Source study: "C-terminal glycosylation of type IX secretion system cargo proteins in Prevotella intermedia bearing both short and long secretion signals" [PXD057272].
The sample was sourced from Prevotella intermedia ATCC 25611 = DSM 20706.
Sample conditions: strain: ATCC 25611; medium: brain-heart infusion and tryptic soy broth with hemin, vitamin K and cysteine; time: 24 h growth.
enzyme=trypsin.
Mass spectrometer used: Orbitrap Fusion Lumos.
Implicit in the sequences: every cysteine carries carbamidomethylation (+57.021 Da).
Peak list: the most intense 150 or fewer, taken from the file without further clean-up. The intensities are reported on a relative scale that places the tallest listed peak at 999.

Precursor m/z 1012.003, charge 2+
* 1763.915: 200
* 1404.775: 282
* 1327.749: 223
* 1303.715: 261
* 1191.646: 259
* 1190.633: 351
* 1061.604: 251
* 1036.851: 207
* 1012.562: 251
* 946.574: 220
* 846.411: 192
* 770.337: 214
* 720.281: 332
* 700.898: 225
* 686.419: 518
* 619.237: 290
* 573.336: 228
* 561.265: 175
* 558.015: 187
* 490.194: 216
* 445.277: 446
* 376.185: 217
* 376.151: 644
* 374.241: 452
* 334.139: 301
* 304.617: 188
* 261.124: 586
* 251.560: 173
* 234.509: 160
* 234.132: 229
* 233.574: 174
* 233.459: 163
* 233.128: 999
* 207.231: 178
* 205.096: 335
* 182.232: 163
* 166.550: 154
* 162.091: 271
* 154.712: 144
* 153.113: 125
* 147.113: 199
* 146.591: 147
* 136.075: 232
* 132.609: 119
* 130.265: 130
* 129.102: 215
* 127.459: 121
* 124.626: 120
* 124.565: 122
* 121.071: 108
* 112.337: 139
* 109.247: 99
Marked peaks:
mz,ion
233.128,a2
376.151,b3
261.124,b2
686.419,y7
374.241,y4
445.277,y5
1190.633,y11
720.281,b6
619.237,b5
1404.775,y13
162.091,a1
1303.715,y12
1191.646,y11+i
1061.604,y10
136.075,imm(Y)
234.132,a2+i
573.336,y6
946.574,y9
376.185,internal DFI
490.194,b4
129.102,y1-18
147.113,y1
Proposed peptide: [Delta:H(2)C(2)]-YADNETLEDFILQAGGLK [85%]
Modifications: an acetaldehyde adduct on the N-terminus
Calculated monoisotopic mass: 2021.9946 Da
Backbone bonds with an ion: 13 of 17
Measured neutral mass: 2021.991 Da
Stretches of unproven order: Y1-A2, F10-I11, G15-L17